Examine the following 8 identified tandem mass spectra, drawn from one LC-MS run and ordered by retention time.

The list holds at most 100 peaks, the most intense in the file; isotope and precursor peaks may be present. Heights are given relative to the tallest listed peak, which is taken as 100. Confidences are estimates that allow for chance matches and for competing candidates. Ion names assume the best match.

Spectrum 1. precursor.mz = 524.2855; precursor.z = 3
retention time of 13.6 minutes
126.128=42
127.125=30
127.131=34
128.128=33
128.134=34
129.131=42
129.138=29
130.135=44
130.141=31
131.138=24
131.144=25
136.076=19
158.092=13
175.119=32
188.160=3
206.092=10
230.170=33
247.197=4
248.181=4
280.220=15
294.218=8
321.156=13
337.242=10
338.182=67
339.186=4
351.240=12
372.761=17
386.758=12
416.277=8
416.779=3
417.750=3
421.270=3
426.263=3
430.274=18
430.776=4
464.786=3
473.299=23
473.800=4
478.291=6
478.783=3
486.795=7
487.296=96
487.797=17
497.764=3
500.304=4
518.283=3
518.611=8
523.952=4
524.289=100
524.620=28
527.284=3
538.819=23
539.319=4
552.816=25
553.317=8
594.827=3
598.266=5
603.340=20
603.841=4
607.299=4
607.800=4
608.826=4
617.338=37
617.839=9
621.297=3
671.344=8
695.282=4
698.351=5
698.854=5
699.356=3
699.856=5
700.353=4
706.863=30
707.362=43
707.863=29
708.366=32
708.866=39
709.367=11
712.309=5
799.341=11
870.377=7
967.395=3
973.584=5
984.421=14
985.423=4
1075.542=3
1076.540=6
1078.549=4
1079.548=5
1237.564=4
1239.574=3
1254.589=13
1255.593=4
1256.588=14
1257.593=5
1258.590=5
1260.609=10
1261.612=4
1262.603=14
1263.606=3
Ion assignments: reporter ion 126.128 | reporter ion 127.125 | reporter ion 127.131 | reporter ion 128.128 | reporter ion 128.134 | reporter ion 129.131 | reporter ion 129.138 | reporter ion 130.135 | reporter ion 130.141 | reporter ion 131.138 | reporter ion 131.144 | imm(Y) 136.076 | y1-NH3 158.092 | y1 175.119 | whole tag 230.170 | b1++ 294.218 | y2-NH3 321.156 | y2 338.182 | y2 isotope 339.186 | b2++ 351.240 | b3++ 386.758 | b4-H2O++ 421.270 | b4++ 430.274 | b4++ isotope 430.776 | b5-H2O++ 478.291 | b5-NH3++ 478.783 | b5++ 487.296 | b5++ isotope 487.797 | parent-H2O+++ 518.283 | parent-NH3+++ 518.611 | parent+++ 524.289 | parent+++ isotope 524.620 | b6++ 552.816 | b6++ isotope 553.317 | y4 598.266 | b7-NH3++ 608.826 | b7++ 617.338 | b7++ isotope 617.839 | y5-NH3 695.282 | y5 712.309 | y6 799.341 | y7 870.377 | y8-NH3 967.395 | b5 973.584 | y8 984.421 | y8 isotope 985.423
Possible peptides: {"(+229.16)-K(+229.16)NASNMEYR": 0.99}
Mods: a TMT 6/10/11-plex tag on the N-terminus and a TMT 6/10/11-plex tag on K1 | Theoretical neutral mass: 1569.8339 Da | Error: +0.5 ppm | Cleavages seen: 8 of 8 | Species: Rattus norvegicus

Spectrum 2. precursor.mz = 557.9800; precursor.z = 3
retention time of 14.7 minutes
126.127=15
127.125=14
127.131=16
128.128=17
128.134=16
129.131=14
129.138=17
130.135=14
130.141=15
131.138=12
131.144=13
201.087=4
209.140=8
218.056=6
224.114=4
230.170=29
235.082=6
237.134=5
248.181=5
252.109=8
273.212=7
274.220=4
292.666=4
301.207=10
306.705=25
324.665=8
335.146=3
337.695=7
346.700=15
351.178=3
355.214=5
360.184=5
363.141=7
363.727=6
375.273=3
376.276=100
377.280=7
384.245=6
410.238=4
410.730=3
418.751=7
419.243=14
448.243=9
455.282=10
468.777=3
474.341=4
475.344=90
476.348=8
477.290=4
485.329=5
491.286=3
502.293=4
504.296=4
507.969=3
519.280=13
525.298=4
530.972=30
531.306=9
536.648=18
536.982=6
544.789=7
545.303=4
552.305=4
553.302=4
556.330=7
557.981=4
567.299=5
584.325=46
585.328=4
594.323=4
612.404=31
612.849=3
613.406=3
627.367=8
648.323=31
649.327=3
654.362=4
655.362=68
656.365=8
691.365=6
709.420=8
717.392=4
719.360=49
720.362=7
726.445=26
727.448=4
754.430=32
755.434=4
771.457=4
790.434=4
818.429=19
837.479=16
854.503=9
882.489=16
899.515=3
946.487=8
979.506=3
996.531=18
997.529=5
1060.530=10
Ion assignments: reporter ion 126.127 | reporter ion 127.125 | reporter ion 127.131 | reporter ion 128.128 | reporter ion 128.134 | reporter ion 129.131 | reporter ion 129.138 | reporter ion 130.135 | reporter ion 130.141 | reporter ion 131.138 | reporter ion 131.144 | int AE 201.087 | int HV-CO 209.140 | int NH-CO 224.114 | whole tag 230.170 | int HV 237.134 | int NH 252.109 | a1 273.212 | b1 301.207 | y3++ 306.705 | int NHV 351.178 | y4-NH3++ 355.214 | y4++ 363.727 | y1 376.276 | y1 isotope 377.280 | b2-CH4SO 384.245 | y5-NH3++ 419.243 | b2 448.243 | b3-CH4SO 455.282 | y6-NH3++ 468.777 | y2 475.344 | y2 isotope 476.348 | y6++ 477.290 | a3 491.286 | y7-NH3++ 504.296 | b3 519.280 | parent-CH4SO+++ 536.648 | parent-CH4SO+++ isotope 536.982 | parent-NH3+++ 552.305 | parent+++ 557.981 | b4-CH4SO 584.325 | b4-CH4SO isotope 585.328 | y3 612.404 | y9++ 612.849 | y3 isotope 613.406 | b4 648.323 | b4 isotope 649.327 | b5-CH4SO 655.362 | b5-CH4SO isotope 656.365 | a5 691.365 | y4-NH3 709.420 | b5 719.360 | b5 isotope 720.362 | y4 726.445 | y4 isotope 727.448 | b6-CH4SO 754.430 | b6-CH4SO isotope 755.434 | a6 790.434 | b6 818.429 | y5-NH3 837.479 | y5 854.503 | b7-CH4SO 882.489 | b7 946.487 | b8-CH4SO 996.531 | b8-CH4SO isotope 997.529 | b8 1060.530
Possible peptides: {"(+229.16)-AM(+15.99)AEAVQNHVK(+229.16)": 0.99}
Mods: a TMT 6/10/11-plex tag on the N-terminus, oxidation on M2 and a TMT 6/10/11-plex tag on K11 | Theoretical neutral mass: 1670.9180 Da | Error: +0.1 ppm | Cleavages seen: 10 of 10 | Species: Rattus norvegicus

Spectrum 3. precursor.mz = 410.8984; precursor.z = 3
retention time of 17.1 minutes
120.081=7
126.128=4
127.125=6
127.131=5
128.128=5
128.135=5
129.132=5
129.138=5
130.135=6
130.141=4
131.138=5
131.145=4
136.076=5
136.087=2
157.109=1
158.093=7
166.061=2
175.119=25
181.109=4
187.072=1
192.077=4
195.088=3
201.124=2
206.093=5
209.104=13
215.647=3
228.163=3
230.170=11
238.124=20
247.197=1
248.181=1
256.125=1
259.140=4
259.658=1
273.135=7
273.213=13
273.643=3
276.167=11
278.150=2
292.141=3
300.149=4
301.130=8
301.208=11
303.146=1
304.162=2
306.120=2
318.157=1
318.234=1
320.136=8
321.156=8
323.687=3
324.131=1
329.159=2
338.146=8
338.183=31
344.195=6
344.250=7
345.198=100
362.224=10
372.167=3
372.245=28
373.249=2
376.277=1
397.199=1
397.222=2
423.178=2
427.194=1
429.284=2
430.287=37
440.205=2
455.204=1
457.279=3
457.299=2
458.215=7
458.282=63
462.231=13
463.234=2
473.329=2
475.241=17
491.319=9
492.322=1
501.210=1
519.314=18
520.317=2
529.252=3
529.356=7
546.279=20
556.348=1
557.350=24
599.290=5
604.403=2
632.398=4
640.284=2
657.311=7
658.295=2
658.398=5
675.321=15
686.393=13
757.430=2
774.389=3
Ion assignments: imm(F) 120.081 | reporter ion 126.128 | reporter ion 127.125 | reporter ion 127.131 | reporter ion 128.128 | reporter ion 128.135 | reporter ion 129.132 | reporter ion 129.138 | reporter ion 130.135 | reporter ion 130.141 | reporter ion 131.138 | reporter ion 131.145 | y1-H2O 157.109 | y1-NH3 158.093 | y1 175.119 | whole tag 230.170 | y2-NH3 259.140 | a1 273.213 | y2 276.167 | y5++ 300.149 | b1 301.208 | int HGE-H2O 306.120 | int HGE 324.131 | a2 344.250 | b2 372.245 | b2 isotope 373.249 | y4 462.231 | y4 isotope 463.234 | a3 491.319 | a3 isotope 492.322 | b3 519.314 | b3 isotope 520.317 | y5 599.290 | a4 604.403 | b4 632.398
Possible peptides: {"(+229.16)-AAFLHGETR": 0.99}
Mods: a TMT 6/10/11-plex tag on the N-terminus | Theoretical neutral mass: 1229.6720 Da | Error: +1.1 ppm | Cleavages seen: 7 of 8 | Species: Rattus norvegicus
Probably co-isolated: (+229.16)-DIVEAHYR, charge 3, m/z 411.23; its peaks: y2 338.183 | b2 458.282 | y3 475.241 | y4 546.279 | b3 557.350 | y5 675.321 | b4 686.393 | b5 757.430 | y6 774.389

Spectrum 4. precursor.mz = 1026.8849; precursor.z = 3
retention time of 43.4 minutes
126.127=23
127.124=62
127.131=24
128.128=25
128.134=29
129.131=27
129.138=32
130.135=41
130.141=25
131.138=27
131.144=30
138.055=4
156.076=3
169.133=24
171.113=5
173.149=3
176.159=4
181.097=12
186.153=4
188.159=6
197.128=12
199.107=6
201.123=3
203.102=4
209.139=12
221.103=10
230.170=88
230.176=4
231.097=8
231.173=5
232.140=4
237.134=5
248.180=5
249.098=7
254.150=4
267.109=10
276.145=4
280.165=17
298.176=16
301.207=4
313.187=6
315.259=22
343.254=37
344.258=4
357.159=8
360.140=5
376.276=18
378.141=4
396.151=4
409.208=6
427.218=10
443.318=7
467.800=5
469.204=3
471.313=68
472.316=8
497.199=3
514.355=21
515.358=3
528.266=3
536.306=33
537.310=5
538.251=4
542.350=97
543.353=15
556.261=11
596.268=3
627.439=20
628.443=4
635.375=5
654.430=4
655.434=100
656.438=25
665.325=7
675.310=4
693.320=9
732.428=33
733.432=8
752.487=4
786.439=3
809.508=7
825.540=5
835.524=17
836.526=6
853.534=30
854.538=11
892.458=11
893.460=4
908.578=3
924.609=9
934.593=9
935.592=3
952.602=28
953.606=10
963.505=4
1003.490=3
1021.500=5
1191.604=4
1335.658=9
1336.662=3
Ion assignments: reporter ion 126.127 | reporter ion 127.124 | reporter ion 127.131 | reporter ion 128.128 | reporter ion 128.134 | reporter ion 129.131 | reporter ion 129.138 | reporter ion 130.135 | reporter ion 130.141 | reporter ion 131.138 | reporter ion 131.144 | int VP-CO 169.133 | int GL 171.113 | int PT-H2O 181.097 | int VP 197.128 | int PT 199.107 | int TV 201.123 | int TE-CO 203.102 | int HV-CO 209.139 | whole tag 230.170 | int TE 231.097 | whole tag isotope 231.173 | int HV 237.134 | int EH-H2O 249.098 | int EH 267.109 | int PTV-H2O 280.165 | int PTV 298.176 | int QAL 313.187 | a1 315.259 | b1 343.254 | b1 isotope 344.258 | int C(+57.02)PV 357.159 | int TEE 360.140 | y1 376.276 | int EEH-H2O 378.141 | int EEH 396.151 | int PVTE 427.218 | a2 443.318 | b2 471.313 | b2 isotope 472.316 | int TEEH 497.199 | a3 514.355 | a3 isotope 515.358 | y2 536.306 | y2 isotope 537.310 | b3 542.350 | b3 isotope 543.353 | int PVTEE 556.261 | a4 627.439 | a4 isotope 628.443 | y3 635.375 | b4 655.434 | b4 isotope 656.438 | int PVTEEH 693.320 | y4 732.428 | y4 isotope 733.432 | b5 752.487 | a6 825.540 | b6-H2O 835.524 | b6-H2O isotope 836.526 | b6 853.534 | b6 isotope 854.538 | y5 892.458 | y5 isotope 893.460 | a7 924.609 | b7-H2O 934.593 | b7-H2O isotope 935.592 | b7 952.602 | b7 isotope 953.606 | y6-H2O 1003.490 | y6 1021.500 | y8 1191.604 | y10 1335.658 | y10 isotope 1336.662
Possible peptides: {"(+229.16)-IQALPTVPVTEEHVGSGLEC(+57.02)PVC(+57.02)K(+229.16)": 0.99}
Mods: a TMT 6/10/11-plex tag on the N-terminus, carbamidomethylation on C20, carbamidomethylation on C23 and a TMT 6/10/11-plex tag on K24 | Theoretical neutral mass: 3077.6295 Da | Error: +1.1 ppm | Cleavages seen: 15 of 23 | Species: Rattus norvegicus

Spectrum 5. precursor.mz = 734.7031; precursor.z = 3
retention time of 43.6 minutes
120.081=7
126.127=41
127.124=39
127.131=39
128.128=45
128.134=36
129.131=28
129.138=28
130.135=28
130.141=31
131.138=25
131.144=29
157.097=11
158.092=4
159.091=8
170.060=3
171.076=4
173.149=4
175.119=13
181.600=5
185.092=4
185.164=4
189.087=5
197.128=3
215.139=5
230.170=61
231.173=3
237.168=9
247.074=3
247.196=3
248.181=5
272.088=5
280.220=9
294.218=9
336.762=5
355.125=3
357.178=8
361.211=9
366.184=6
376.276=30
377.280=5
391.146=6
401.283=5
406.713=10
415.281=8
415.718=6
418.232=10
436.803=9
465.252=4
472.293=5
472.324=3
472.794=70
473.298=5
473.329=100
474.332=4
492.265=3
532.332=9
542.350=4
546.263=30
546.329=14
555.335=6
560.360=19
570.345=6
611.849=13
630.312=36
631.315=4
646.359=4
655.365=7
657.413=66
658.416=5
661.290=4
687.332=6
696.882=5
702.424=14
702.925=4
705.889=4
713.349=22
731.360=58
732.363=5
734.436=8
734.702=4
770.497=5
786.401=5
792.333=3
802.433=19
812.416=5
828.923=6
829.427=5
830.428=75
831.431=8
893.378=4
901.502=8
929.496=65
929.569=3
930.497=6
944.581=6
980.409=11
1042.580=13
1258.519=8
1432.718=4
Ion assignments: imm(F) 120.081 | reporter ion 126.127 | reporter ion 127.124 | reporter ion 127.131 | reporter ion 128.128 | reporter ion 128.134 | reporter ion 129.131 | reporter ion 129.138 | reporter ion 130.135 | reporter ion 130.141 | reporter ion 131.138 | reporter ion 131.144 | y1-NH3 158.092 | y1 175.119 | whole tag 230.170 | whole tag isotope 231.173 | b1++ 294.218 | b3++ 415.281 | b4++ 472.794 | b4++ isotope 473.298 | y5 546.263 | b5++ 546.329 | b6++ 611.849 | b7-H2O++ 646.359 | b7++ 655.365 | y6 661.290 | b8-H2O++ 696.882 | b8++ 705.889 | parent+++ 734.702 | y7 792.333 | b10++ 828.923 | b10++ isotope 829.427 | y8 893.378 | b4 944.581 | y9 980.409 | y11 1258.519
Possible peptides: {"(+229.16)-K(+229.16)LEDFMSTMDANGER": 0.99}
Mods: a TMT 6/10/11-plex tag on the N-terminus and a TMT 6/10/11-plex tag on K1 | Theoretical neutral mass: 2201.0862 Da | Error: +0.6 ppm | Cleavages seen: 10 of 14 | Species: Rattus norvegicus
Probably co-isolated: (+229.16)-MGPDTVVITSSDLPSPK(+229.16), charge 3, m/z 734.74; its peaks: y1 376.276 | b2 418.232 | y2 473.329 | y3 560.360 | b4 630.312 | y4 657.413 | b5 731.360 | y5 770.497 | b6 830.428 | b7 929.496 | b8 1042.580 | b12 1432.718

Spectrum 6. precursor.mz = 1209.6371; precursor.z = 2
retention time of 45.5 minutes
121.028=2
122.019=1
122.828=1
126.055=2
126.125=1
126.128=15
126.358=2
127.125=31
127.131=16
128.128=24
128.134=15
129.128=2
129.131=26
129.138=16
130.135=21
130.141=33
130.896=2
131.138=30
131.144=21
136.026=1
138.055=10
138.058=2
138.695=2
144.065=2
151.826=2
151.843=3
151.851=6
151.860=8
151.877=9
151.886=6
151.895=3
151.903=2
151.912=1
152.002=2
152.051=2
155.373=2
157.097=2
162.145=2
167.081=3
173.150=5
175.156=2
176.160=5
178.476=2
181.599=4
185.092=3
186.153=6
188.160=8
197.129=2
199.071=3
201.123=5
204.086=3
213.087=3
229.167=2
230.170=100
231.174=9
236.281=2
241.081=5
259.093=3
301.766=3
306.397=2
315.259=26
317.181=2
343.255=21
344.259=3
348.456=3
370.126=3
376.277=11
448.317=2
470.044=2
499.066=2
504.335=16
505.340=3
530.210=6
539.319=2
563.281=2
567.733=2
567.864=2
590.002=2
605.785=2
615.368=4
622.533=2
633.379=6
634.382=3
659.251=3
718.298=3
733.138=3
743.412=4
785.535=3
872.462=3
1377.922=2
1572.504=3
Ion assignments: reporter ion 126.125 | reporter ion 126.128 | reporter ion 127.125 | reporter ion 127.131 | reporter ion 128.128 | reporter ion 128.134 | reporter ion 129.128 | reporter ion 129.131 | reporter ion 129.138 | reporter ion 130.135 | reporter ion 130.141 | reporter ion 131.138 | reporter ion 131.144 | whole tag 230.170 | whole tag isotope 231.174 | a1 315.259 | b1 343.255 | b1 isotope 344.259 | y1 376.277 | y3 504.335 | y3 isotope 505.340 | int PSSEE 530.210 | y4-H2O 615.368 | y4 633.379 | y4 isotope 634.382 | int PSSEEE 659.251 | b5 743.412 | b6 872.462
Possible peptides: {"(+229.16)-LPSSEEEESLDINIEGAK(+229.16)": 0.90}
Mods: a TMT 6/10/11-plex tag on the N-terminus and a TMT 6/10/11-plex tag on K18 | Theoretical neutral mass: 2417.2579 Da | Error: +0.7 ppm | Cleavages seen: 6 of 17

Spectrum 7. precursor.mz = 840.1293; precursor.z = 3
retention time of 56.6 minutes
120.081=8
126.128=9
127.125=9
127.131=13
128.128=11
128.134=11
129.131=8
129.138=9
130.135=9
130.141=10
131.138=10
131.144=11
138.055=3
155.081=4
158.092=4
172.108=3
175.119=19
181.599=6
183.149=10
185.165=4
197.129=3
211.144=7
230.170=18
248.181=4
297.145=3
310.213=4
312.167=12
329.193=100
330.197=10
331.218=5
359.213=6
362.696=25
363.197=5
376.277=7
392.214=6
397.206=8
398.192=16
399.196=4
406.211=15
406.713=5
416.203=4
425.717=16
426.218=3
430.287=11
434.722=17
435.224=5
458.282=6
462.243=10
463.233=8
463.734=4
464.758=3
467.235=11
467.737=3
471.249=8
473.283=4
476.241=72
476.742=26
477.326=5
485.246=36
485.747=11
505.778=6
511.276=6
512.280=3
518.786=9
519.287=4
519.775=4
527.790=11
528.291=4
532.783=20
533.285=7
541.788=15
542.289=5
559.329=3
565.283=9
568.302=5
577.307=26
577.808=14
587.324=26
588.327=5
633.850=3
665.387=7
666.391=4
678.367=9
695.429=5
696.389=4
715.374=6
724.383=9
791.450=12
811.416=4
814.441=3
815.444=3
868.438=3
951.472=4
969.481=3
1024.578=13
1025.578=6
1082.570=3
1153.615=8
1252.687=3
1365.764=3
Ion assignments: reporter ion 126.128 | reporter ion 127.125 | reporter ion 127.131 | reporter ion 128.128 | reporter ion 128.134 | reporter ion 129.131 | reporter ion 129.138 | reporter ion 130.135 | reporter ion 130.141 | reporter ion 131.138 | reporter ion 131.144 | int PG 155.081 | y1-NH3 158.092 | y1 175.119 | int PL-CO 183.149 | int PL 211.144 | whole tag 230.170 | int PLV 310.213 | y3-NH3 312.167 | y3 329.193 | y3 isotope 330.197 | a1 331.218 | b1 359.213 | b4++ 362.696 | b4++ isotope 363.197 | b5-H2O++ 397.206 | b5++ 406.211 | b5++ isotope 406.713 | b6-H2O++ 425.717 | b6-H2O++ isotope 426.218 | a2 430.287 | b6++ 434.722 | b6++ isotope 435.224 | b2 458.282 | b7-H2O++ 476.241 | b7-H2O++ isotope 476.742 | b7++ 485.246 | b7++ isotope 485.747 | b8-H2O++ 532.783 | b8-H2O++ isotope 533.285 | b8++ 541.788 | b8++ isotope 542.289 | a3 559.329 | b9-H2O++ 568.302 | b9++ 577.307 | b9++ isotope 577.808 | b3 587.324 | b3 isotope 588.327 | b10++ 633.850 | a4 696.389 | y7 715.374 | b4 724.383 | b5 811.416 | y8 814.441 | b6 868.438 | b7-H2O 951.472 | b7 969.481 | y10 1024.578 | y10 isotope 1025.578 | b8 1082.570 | b9 1153.615 | y12 1252.687 | b11 1365.764
Possible peptides: {"(+229.16)-EVEHSGTLALVEPLVASLDPGR": 0.99}
Mods: a TMT 6/10/11-plex tag on the N-terminus | Theoretical neutral mass: 2517.3642 Da | Error: +0.8 ppm | Cleavages seen: 16 of 21 | Species: Rattus norvegicus

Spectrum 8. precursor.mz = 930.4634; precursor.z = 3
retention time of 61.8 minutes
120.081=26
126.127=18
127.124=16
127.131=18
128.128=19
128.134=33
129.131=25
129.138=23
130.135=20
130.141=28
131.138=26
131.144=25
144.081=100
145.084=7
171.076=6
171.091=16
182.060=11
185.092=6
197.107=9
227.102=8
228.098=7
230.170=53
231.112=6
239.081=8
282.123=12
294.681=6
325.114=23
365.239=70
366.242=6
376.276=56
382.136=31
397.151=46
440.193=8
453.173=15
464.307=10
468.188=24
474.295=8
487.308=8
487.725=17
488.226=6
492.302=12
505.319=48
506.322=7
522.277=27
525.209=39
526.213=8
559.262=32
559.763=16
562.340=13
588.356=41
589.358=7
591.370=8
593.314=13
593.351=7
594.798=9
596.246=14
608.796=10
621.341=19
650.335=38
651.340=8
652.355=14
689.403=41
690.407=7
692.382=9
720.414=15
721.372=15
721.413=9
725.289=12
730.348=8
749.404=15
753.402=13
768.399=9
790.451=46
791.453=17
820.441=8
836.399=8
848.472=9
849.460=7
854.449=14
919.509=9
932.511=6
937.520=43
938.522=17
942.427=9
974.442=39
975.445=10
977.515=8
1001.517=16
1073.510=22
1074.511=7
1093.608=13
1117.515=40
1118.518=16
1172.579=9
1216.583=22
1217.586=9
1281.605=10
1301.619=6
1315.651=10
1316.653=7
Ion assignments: imm(F) 120.081 | reporter ion 126.127 | reporter ion 127.124 | reporter ion 127.131 | reporter ion 128.128 | reporter ion 128.134 | reporter ion 129.131 | reporter ion 129.138 | reporter ion 130.135 | reporter ion 130.141 | reporter ion 131.138 | reporter ion 131.144 | whole tag 230.170 | b2 474.295 | y6 730.348 | b4 768.399 | b6-CH4SO 932.511 | y8 942.427 | y11 1281.605
Possible peptides: {"(+229.16)-MIM(+15.99)FLDELGNVPELPDTTEHSR": 0.90}
Mods: a TMT 6/10/11-plex tag on the N-terminus and oxidation on M3 | Theoretical neutral mass: 2788.3615 Da | Error: +2.5 ppm | Cleavages seen: 5 of 21 | Species: Rattus norvegicus

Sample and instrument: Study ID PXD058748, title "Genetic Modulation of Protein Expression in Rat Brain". Organism(s): Rattus norvegicus. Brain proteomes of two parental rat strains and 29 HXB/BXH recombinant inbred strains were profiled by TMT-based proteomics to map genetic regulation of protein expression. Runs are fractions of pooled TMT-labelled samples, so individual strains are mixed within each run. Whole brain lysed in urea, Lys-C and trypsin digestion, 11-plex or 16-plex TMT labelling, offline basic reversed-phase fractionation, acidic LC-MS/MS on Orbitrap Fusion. Sample conditions: material: whole brain. Digestion was done with trypsin. Tandem mass spectra were obtained on Orbitrap Fusion by means of HCD fragmentation.